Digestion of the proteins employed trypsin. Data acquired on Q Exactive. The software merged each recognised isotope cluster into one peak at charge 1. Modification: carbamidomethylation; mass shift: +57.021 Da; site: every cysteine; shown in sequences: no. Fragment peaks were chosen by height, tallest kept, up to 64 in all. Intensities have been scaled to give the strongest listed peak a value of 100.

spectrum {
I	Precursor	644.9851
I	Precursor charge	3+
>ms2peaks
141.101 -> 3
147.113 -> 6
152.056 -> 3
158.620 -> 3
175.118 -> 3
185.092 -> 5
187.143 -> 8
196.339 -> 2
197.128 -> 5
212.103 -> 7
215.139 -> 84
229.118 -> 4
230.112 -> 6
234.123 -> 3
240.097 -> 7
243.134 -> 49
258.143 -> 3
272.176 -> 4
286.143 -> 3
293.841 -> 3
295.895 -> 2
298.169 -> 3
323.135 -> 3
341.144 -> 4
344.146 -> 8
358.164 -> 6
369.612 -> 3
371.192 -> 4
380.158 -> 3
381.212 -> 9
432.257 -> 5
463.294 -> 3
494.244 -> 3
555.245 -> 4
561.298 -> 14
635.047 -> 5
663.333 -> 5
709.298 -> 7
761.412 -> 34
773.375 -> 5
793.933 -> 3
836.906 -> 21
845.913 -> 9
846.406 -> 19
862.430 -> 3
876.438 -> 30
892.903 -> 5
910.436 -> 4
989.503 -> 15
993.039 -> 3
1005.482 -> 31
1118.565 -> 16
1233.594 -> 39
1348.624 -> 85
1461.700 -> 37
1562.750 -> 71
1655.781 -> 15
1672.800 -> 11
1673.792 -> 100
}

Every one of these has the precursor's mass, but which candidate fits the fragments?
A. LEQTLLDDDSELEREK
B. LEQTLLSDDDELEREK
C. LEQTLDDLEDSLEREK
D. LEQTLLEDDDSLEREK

Pick C, LEQTLDDLEDSLEREK. b and y ion matches: 11 for A, 10 for B, 16 for C and 13 for D.

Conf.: 99%
Ions assigned:
y1 147.113
int. QT-H2O 212.103
a2 215.139
int. LD 229.118
int. QT 230.112
b2 243.134
y2-H2O 258.143
int. LDD 344.146
b3 371.192
y6²⁺ 381.212
y3 432.257
y8-H2O²⁺ 494.244
y4 561.298
y6 761.412
y13-NH3²⁺ 773.375
y14-H2O²⁺ 836.906
y14²⁺ 845.913
y7 876.438
y15²⁺ 910.436
y8 1005.482
y9 1118.565
y10 1233.594
y11 1348.624
y12 1461.700
y13 1562.750
y14-H2O 1672.800
y14-NH3 1673.792